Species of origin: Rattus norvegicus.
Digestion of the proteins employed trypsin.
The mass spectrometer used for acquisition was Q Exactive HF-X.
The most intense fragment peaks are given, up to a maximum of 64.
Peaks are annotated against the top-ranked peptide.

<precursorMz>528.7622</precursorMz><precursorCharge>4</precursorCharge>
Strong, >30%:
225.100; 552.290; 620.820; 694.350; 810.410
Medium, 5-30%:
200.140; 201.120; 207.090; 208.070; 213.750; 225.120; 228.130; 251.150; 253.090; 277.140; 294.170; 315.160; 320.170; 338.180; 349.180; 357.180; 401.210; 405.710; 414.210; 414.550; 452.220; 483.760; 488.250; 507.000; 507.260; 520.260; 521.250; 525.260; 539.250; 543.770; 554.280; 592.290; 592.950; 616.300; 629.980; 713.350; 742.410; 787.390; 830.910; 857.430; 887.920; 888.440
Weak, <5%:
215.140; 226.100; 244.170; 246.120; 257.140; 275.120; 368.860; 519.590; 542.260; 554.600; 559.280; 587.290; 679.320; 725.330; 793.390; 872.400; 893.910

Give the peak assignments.
b2-H2O 207.090; b2 225.100; internal HL 251.150; b3-H2O 320.170; b3 338.180; y7(2+) 357.180; y3 401.210; y8(2+) 405.710; y11(3+) 414.210; b4 452.220; y9(2+) 483.760; y4 488.250; y17(4+) 507.000; b5-H2O 521.250; y13(3+) 525.260; b5 539.250; b14(3+) 542.260; y10-NH3(2+) 543.770; y10(2+) 552.290; y14(3+) 554.280; y5 559.280; y15(3+) 592.290; y6 616.300; y11(2+) 620.820; y16(3+) 629.980; y12(2+) 694.350; y7 713.350; b6 725.330; y13(2+) 787.390; y8-NH3 793.390; y8 810.410; y14(2+) 830.910; b7 872.400; y15(2+) 887.920

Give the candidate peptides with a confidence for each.
SHLNSWFHHRPPGASPER (99%)